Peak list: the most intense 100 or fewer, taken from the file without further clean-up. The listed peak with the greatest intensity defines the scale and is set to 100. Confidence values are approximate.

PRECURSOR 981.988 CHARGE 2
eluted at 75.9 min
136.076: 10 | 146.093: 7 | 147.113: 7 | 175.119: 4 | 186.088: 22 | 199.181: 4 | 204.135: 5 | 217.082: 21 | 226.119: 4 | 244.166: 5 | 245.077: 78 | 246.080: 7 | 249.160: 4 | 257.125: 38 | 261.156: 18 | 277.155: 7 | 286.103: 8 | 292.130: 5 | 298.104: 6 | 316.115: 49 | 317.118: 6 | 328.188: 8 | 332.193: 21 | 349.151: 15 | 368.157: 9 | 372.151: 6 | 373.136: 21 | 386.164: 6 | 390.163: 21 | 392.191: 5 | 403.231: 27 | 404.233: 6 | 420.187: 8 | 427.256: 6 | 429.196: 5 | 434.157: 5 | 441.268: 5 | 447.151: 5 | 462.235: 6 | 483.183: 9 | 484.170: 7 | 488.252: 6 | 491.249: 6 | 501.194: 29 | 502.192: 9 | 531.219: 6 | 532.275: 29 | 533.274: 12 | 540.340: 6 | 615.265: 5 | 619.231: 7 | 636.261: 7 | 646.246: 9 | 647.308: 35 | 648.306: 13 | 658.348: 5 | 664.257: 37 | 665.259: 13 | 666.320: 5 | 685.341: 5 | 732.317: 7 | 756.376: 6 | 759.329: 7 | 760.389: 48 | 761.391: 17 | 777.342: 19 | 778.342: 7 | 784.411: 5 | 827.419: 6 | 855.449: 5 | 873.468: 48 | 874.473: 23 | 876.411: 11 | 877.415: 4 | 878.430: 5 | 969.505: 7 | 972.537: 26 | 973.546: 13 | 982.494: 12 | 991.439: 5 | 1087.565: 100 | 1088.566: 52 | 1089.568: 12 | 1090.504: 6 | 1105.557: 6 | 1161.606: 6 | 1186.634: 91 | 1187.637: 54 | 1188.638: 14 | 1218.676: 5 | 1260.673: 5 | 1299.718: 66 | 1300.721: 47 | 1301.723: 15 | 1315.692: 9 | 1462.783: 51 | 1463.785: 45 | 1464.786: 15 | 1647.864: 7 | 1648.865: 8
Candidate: DEAGQYLVDVILDEAANK
Confidence: almost certain
PTMs: none
Molecular formula: C85H135N21O32
Theoretical neutral mass: 1961.9582 Da
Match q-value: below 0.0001
From protein: 6-phosphogluconate dehydrogenase, decarboxylating (gndA, A0A6L9JIG6)
Location: 242-259
Fragment ions:
y1	147.113
y2	261.156
y3	332.193
y4	403.231
y5	532.275
y7	760.389
y8	873.468
y9	972.537
y10	1087.565
y11	1186.634
y12	1299.718
y13	1462.783
y15	1647.864
b2	245.077
b3	316.115
b4	373.136
b5	501.194
b6	664.257
b7	777.342
b8	876.411
b9	991.439
b10	1090.504
b3-H2O	298.104
b5-H2O	483.183
b5-NH3	484.170
b6-H2O	646.246
b7-H2O	759.329
a2	217.082
a6	636.261
int(GQ)	186.088
int(YL-CO)	249.160
int(AGQ)	257.125
int(YL)	277.155
int(QY)	292.130
int(LVD)	328.188
int(GQY)	349.151
int(EAGQ)	386.164
int(AGQY)	420.187
int(LVDV)	427.256
int(LDEA)	429.196
int(DVIL)	441.268
int(GQYL)	462.235
int(YLVD)	491.249
Y immonium	136.076
b2 M+1	246.080
b3 M+1	317.118
y4 M+1	404.233
b5 M+1	502.192
y5 M+1	533.274
b6 M+1	665.259
y7 M+1	761.391
b7 M+1	778.342
y8 M+1	874.473
b8 M+1	877.415
b8 M+2	878.430
y9 M+1	973.546
y10 M+1	1088.566
y10 M+2	1089.568
y11 M+1	1187.637
y11 M+2	1188.638
y12 M+1	1300.721
y12 M+2	1301.723
y13 M+1	1463.785
y13 M+2	1464.786
y15 M+1	1648.865

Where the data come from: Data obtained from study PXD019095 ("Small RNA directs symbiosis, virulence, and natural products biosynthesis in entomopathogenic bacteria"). The sample under study is from Photorhabdus laumondii. Proteins were proteolysed with trypsin. Acquisition was done on Q Exactive.